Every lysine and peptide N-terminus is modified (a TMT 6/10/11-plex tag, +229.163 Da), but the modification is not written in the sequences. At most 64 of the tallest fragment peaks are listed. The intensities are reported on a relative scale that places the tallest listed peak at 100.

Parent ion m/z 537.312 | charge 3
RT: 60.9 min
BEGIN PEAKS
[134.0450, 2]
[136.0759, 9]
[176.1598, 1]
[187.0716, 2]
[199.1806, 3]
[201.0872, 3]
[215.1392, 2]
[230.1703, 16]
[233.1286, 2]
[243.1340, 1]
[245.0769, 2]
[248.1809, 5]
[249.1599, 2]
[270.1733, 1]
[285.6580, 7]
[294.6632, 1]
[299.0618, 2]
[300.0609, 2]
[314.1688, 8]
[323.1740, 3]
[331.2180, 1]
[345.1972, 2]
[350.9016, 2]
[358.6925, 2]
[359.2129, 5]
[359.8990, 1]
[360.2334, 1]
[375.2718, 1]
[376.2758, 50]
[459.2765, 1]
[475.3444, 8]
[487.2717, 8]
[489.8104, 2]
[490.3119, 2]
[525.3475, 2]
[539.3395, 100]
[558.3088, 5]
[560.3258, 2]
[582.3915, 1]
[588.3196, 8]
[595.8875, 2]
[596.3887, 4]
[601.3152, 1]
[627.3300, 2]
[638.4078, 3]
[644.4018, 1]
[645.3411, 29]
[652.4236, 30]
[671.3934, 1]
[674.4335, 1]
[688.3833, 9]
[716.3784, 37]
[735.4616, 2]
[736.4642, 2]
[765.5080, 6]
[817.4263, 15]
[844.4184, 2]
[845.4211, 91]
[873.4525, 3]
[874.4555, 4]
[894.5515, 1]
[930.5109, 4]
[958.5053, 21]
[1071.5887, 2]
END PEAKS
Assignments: 376.2758 (y1), 539.3395 (y2), 270.1733 (y2++), 652.4236 (y3), 765.5080 (y4), 894.5515 (y5), 359.2129 (b1), 487.2717 (b2), 588.3196 (b3), 645.3411 (b4), 716.3784 (b5), 845.4211 (b6), 958.5053 (b7), 1071.5887 (b8), 627.3300 (b4-H2O), 331.2180 (a1), 459.2765 (a2), 560.3258 (a3), 688.3833 (a5), 817.4263 (a6), 930.5109 (a7), 201.0872 (int. AE), 215.1392 (int. EL-CO), 243.1340 (int. EL), 314.1688 (int. AEL), 136.0759 (immonium Y), 230.1703 (intact tag)
Candidate peptides:
  EQTGAELLYK (99%)
Theoretical neutral mass: 1608.9129 Da
Cleavages seen: 9 of 9
From protein: SD10334p (unc-45, Q960B1)
Protein positions: 175-184
Taxon: Drosophila melanogaster
Order not fixed by the main ion series: none

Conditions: In terms of species, the sample is from Drosophila melanogaster. Conditions of this sample: run type: fraction series; strain: w1118; material: thorax (skeletal muscle), male; mixed conditions: age 1 week and 8 weeks; fraction: 13. Protein cleavage by trypsin. Data were collected with HCD fragmentation on Orbitrap Fusion.